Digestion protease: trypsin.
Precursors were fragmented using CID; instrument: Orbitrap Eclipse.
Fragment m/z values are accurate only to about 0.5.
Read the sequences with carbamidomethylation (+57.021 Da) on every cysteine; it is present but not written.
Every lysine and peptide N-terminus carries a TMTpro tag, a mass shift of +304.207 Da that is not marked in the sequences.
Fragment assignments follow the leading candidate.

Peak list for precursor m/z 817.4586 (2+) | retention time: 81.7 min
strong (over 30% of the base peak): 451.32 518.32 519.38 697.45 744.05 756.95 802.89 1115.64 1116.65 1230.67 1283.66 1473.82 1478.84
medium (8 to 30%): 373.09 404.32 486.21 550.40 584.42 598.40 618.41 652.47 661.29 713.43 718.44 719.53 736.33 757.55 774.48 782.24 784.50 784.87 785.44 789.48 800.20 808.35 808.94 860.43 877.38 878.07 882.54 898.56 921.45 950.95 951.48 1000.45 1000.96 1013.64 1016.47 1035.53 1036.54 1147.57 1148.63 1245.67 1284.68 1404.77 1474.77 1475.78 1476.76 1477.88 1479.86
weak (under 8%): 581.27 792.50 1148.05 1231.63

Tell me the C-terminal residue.
R, arginine.

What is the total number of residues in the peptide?
The peptide is 12 residues long.

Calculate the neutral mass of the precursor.
1632.903 Da [(m/z − 1.00728) × 2].

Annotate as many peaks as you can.
518.32 y4
860.43 y7 +NLD
1115.64 y10 +AAI
1230.67 y11 +D
404.32 b1 +V
661.29 b4 +DAA
774.48 b5 +I
1245.67 b9
808.35 precursor-H2O^2
1231.63 y11 iso1

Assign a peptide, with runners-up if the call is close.
VDAAINLDELTR, 99%

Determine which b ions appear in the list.
b1, b4, b5 and b9.